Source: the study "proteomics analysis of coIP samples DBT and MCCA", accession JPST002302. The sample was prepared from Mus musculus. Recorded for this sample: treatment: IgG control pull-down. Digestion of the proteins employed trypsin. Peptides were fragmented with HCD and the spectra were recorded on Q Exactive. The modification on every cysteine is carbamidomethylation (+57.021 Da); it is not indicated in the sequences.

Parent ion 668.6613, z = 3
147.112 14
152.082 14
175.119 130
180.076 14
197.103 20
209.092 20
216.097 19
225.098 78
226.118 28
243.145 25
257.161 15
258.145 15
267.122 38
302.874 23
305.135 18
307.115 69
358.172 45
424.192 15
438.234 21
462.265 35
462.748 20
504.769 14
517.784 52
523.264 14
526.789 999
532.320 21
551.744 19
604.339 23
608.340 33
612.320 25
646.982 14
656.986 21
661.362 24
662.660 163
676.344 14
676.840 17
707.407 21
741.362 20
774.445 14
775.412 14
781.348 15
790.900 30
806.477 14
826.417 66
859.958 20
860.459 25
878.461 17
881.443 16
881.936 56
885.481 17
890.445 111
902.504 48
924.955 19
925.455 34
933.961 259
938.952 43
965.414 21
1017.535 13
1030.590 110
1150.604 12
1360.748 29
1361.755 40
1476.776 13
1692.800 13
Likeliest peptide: none found